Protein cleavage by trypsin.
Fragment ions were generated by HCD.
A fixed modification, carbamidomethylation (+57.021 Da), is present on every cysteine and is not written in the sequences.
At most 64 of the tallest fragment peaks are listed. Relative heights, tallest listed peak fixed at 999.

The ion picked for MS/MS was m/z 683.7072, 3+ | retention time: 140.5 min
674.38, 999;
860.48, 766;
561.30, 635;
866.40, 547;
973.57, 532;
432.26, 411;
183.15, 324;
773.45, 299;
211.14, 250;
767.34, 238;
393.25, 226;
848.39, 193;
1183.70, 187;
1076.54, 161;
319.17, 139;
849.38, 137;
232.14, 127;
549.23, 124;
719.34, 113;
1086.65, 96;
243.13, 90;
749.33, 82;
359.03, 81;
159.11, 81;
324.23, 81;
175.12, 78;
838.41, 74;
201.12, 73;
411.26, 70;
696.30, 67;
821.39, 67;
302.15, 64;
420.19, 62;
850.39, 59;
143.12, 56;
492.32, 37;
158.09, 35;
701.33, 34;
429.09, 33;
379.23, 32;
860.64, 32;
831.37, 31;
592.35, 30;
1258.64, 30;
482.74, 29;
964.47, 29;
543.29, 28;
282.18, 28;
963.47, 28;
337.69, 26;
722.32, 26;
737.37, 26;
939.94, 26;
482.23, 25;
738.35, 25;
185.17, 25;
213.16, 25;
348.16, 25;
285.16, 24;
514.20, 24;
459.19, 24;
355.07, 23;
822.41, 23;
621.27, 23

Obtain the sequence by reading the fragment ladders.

Neutral mass 2048.100 Da (precursor m/z 683.7072, 3+).

y series, reading in from the C-terminus, initial value water plus a proton (19.018):
y1 175.12: +156.10 = R
y2 232.14: +57.02 = G
y3 319.17: +87.03 = S
y4 432.26: +113.09 = L/I
y5 561.30: +129.04 = E
y6 674.38: +113.08 = L/I
y7 773.45: +99.07 = V
y8 860.48: +87.03 = S
y9 973.57: +113.09 = L/I
y10 1086.65: +113.08 = L/I
y11 1183.70: +97.05 = P
Delta mass, final y ion to intact peptide (MH+): 865.41 = residues not identified by this step

b ions in order from the N-terminus, measured from a proton (1.007):
b? 420.19: +419.18 = residues not identified by this step
b? 549.23: +129.04 = E
b? 696.30: +147.07 = F
b? 767.34: +71.04 = A
b? 866.40: +99.06 = V
b? 963.47: +97.07 = P
b? 1076.54: +113.07 = L/I

These steps get as far as (419.18 Da)EFAVPLLSVLELSGR, leaving the gaps open. Any L could be I.

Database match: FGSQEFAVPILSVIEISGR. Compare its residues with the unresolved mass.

419.18 Da is FGSQ, whose residues add up to 419.180.
The peptide's calculated mass is 2048.094 Da.

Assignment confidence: 99%
What each peak is:
m/z 175.12: y1
m/z 232.14: y2
m/z 319.17: y3
m/z 432.26: y4
m/z 561.30: y5
m/z 674.38: y6
m/z 337.69: y6(2+)
m/z 773.45: y7
m/z 860.48: y8
m/z 973.57: y9
m/z 1086.65: y10
m/z 1183.70: y11
m/z 592.35: y11(2+)
m/z 420.19: b4
m/z 549.23: b5
m/z 696.30: b6
m/z 767.34: b7
m/z 866.40: b8
m/z 963.47: b9
m/z 1076.54: b10
m/z 158.09: y1-NH3
m/z 302.15: y3-NH3
m/z 543.29: y5-H2O
m/z 749.33: b7-H2O
m/z 848.39: b8-H2O
m/z 849.38: b8-NH3
m/z 1258.64: b12-H2O
m/z 838.41: a8
m/z 183.15: int. PI-CO
m/z 185.17: int. VI-CO
m/z 201.12: int. LS
m/z 211.14: int. PI
m/z 213.16: int. VI
m/z 243.13: int. IE
m/z 324.23: int. PIL
m/z 348.16: int. EFA
m/z 411.26: int. PILS
m/z 964.47: b9 iso1